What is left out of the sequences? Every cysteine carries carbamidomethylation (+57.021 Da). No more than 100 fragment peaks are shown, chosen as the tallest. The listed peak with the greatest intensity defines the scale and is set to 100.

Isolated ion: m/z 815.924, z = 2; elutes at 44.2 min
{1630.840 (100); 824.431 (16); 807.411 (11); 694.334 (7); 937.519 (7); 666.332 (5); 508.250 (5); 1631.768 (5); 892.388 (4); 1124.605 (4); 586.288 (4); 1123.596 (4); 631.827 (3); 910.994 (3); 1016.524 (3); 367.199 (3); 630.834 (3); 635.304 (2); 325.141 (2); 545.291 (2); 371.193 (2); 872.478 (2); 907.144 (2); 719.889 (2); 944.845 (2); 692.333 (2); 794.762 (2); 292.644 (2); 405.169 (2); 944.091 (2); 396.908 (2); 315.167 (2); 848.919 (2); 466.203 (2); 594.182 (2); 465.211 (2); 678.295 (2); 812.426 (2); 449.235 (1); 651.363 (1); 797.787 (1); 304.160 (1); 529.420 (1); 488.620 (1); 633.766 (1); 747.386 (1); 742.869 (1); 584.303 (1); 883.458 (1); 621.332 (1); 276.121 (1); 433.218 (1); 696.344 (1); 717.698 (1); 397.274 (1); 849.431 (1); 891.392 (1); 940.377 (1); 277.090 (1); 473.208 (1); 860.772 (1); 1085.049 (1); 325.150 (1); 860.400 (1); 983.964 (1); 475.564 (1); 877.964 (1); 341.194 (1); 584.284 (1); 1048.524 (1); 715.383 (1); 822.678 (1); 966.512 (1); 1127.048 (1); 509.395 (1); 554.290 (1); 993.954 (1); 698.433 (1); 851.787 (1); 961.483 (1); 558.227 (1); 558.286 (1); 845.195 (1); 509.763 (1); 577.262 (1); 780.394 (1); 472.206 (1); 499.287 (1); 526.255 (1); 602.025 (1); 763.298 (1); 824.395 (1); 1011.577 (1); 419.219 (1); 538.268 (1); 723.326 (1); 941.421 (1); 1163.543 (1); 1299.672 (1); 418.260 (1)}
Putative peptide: AGLEHWLPLFYER, 0.99
Mods: none; Molecular formula: C79H111N19O19; Intensity explained: 55%; Cleavages seen: 6 of 12; Protein: Transcription-repair-coupling factor (mfd, A0A0H3C9F5); Protein positions: 257-269; Species: Caulobacter vibrioides
Fragment annotation: 304.160 = y2+, 371.193 = b4+, 508.250 = b5+, 630.834 = y9++, 666.332 = a6+, 694.334 = b6+, 780.394 = y12++, 807.411 = b7+, 824.431 = y6+, 937.519 = y7+, 1123.596 = y8+, 1124.605 = y8+ isotope, 1630.840 = precursor+

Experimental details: Derived from Caulobacter vibrioides NA1000. Recorded for this sample: strain: NA1000; material: whole cells. Proteolytic enzyme: trypsin. MS instrument: timsTOF Pro.